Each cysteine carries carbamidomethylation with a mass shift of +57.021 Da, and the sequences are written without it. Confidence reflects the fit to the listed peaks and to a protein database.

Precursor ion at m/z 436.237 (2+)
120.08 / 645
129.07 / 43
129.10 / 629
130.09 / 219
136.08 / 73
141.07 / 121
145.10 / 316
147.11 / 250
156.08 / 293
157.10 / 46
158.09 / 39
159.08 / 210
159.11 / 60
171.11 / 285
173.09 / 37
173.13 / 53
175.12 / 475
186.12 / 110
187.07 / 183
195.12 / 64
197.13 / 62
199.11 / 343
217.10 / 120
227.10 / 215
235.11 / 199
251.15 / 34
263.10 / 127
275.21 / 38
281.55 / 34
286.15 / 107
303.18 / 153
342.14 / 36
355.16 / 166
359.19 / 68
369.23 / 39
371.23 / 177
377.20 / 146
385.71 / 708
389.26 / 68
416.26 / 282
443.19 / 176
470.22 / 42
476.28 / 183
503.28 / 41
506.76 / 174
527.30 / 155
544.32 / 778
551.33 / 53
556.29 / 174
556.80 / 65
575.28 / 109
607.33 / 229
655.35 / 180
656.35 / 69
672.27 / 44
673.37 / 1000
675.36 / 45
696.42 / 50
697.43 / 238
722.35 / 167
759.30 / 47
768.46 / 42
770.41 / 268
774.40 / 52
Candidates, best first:
1. TPEQIQR - about even, 50%
2. TPEQLQR - about even, 50%
Labelled peaks for the first candidate:
ion	m/z
y1+ +R	175.12
y2+ +Q	303.18
y3+ +I	416.26
y4+ +Q	544.32
y5+ +E	673.37
y6+ +P	770.41
y6++	385.71
b2+ +TP	199.11
y1-NH3+	158.09
y2-NH3+	286.15
y4-NH3+	527.30
y5-H2O+	655.35
y5-NH3+	656.35
y6-NH3++	377.20
a2+	171.11
PE internal	227.10
PEQ internal	355.16

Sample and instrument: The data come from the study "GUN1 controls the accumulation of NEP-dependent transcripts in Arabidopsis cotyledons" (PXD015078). The sample originates from Arabidopsis thaliana. Soluble protein extracts from 6-day-old seedlings grown on plates with or without the plastid translation inhibitor lincomycin were analysed by DDA proteomics to find chloroplast transit peptide fragments. Wild type and gun1 mutants were compared; the runs here are wild type (Col-0) only. Recorded for this sample: strain: Col-0; genotype: wild type; material: seedlings (cotyledons); treatment: lincomycin; time: 6 days after sowing; extract: soluble protein fraction. Peptides were generated by digestion with trypsin. Source instrument: Q Exactive.